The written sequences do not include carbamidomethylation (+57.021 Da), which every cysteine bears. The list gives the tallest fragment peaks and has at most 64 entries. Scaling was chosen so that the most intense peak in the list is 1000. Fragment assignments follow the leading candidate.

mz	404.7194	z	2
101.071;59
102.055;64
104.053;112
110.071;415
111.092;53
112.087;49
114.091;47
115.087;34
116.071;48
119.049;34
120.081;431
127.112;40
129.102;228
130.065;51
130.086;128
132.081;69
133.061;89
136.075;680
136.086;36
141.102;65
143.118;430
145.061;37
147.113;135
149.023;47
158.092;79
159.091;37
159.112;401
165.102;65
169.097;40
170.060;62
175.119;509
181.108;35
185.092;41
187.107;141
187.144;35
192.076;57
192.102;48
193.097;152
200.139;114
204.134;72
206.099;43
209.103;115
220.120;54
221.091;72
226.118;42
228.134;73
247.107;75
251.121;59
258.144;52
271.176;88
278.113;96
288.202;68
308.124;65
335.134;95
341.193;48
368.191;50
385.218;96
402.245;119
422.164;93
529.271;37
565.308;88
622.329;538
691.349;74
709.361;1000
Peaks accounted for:
m/z 175.12: y1 +R
m/z 288.20: y2 +I
m/z 402.25: y3 +N
m/z 565.31: y4 +Y
m/z 622.33: y5 +G
m/z 709.36: y6 +S
m/z 187.11: b2 +VS
m/z 158.09: y1-NH3
m/z 271.18: y2-NH3
m/z 385.22: y3-NH3
m/z 691.35: y6-H2O
m/z 169.10: b2-H2O
m/z 226.12: b3-H2O
m/z 159.11: a2
m/z 145.06: int SG
m/z 193.10: int GY-CO
m/z 200.14: int NI-CO
m/z 221.09: int GY
m/z 228.13: int NI
m/z 278.11: int YN
m/z 308.12: int SGY
m/z 335.13: int GYN
m/z 422.16: int SGYN
m/z 112.09: imm R-NH3
m/z 136.08: imm Y
Peptide: VSGYNIR (confidence 99%)
Mods: none
Theoretical neutral mass: 807.4239 Da
Precursor error: +0.4 ppm
Matched intensity: 57%
Bond coverage: 6 of 6
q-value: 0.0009

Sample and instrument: The specimen is from Rattus norvegicus. Digestion protease: trypsin.